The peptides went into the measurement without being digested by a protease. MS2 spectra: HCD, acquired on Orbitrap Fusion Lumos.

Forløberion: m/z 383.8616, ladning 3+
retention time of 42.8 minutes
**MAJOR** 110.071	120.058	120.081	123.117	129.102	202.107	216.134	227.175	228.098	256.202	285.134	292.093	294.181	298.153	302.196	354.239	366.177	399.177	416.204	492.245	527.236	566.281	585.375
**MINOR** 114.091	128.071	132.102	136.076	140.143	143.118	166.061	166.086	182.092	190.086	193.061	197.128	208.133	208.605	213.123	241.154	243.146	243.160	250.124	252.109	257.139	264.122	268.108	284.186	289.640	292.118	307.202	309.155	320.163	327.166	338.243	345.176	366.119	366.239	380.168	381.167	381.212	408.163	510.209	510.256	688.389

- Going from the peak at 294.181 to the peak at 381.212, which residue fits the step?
  Observed 87.031, residue mass 87.032, matched to serine (S).

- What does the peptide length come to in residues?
  Residue count: 9.

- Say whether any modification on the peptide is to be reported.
  No, nothing to report.

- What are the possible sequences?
  #1 FHNQIESKF	99%

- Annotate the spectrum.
  166.086 -> y1, 294.181 -> y2, 381.212 -> y3, 510.256 -> y4, 285.134 -> b2, 399.177 -> b3, 527.236 -> b4, 264.122 -> b4++, 492.245 -> y4-H2O, 381.167 -> b3-H2O, 510.209 -> b4-NH3, 257.139 -> a2, 327.166 -> int. ESK-H2O, 345.176 -> int. ESK, 380.168 -> int. HNQ, 110.071 -> imm. H, 120.081 -> imm. F

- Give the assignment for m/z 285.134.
  Ion: b2. m/z: 285.134. Corresponds to the first 2 residues (FH), charge 1+.